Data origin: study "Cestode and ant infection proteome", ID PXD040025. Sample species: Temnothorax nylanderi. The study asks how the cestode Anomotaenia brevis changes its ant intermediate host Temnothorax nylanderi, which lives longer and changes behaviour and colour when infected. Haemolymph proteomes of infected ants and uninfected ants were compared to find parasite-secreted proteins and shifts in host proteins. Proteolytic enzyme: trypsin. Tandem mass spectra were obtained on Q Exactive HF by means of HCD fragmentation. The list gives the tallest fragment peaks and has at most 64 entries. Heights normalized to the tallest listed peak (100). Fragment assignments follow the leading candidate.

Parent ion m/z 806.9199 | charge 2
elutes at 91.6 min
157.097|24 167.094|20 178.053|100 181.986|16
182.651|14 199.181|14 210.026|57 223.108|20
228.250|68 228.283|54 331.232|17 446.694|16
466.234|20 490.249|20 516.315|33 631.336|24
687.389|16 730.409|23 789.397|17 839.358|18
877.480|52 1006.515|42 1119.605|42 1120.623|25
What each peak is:
* 331.232 = y3 +IAK
* 516.315 = y5 +GQ
* 631.336 = y6 +D
* 730.409 = y7 +V
* 877.480 = y8 +F
* 1006.515 = y9 +E
* 1119.605 = y10 +L
* 157.097 = b2 +VG
Peptide call: VGSSYLEFVDGQIAK (99%)
Mods: none | Molecular formula: C73H113N17O24 | Monoisotopic mass: 1611.8144 Da | Intensity explained: 34% | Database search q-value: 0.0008 | Observed mass: 1611.825 Da | Residues whose order the peaks leave open: V1-G2, S3-Y5, G11-Q12, I13-K15